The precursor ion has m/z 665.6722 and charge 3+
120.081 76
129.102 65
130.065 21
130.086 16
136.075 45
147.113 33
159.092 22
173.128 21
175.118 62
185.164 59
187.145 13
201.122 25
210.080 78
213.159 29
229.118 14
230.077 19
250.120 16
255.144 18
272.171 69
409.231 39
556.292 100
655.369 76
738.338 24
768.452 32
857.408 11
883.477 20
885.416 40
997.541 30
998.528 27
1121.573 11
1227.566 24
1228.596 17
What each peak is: immonium F at 120.081, y1 at 175.118, a2 at 185.164, DL-CO internal at 201.122, b2 at 213.159, DL internal at 229.118, ND internal at 230.077, y2-NH3 at 255.144, y2 at 272.171, y3 at 409.231, y4 at 556.292, y5 at 655.369, b7 at 738.338, y6 at 768.452, y7 at 883.477, b8 at 885.416, y8 at 997.541, b11 at 1227.566
Suggested sequence: VLEGHSDFINDLVFHPR (99%)
Calculated mass: 1994.0010 Da
Precursor mass error: -3.1 ppm
Intensity explained: 66%
Cleavages seen: 11 of 16
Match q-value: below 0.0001
Protein match: Nucleoporin 37 (Nup37, A0A8I6GDJ4)
Protein positions: 119-135
Taxon: Rattus norvegicus
Precursor neutral mass: 1993.995 Da

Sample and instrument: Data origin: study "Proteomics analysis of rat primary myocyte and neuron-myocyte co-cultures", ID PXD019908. Species sampled: Rattus norvegicus. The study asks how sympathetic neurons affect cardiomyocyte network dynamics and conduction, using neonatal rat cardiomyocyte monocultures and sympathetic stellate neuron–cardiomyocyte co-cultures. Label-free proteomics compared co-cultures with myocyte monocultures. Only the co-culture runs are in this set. Protease used: trypsin. Acquisition was done on Q Exactive.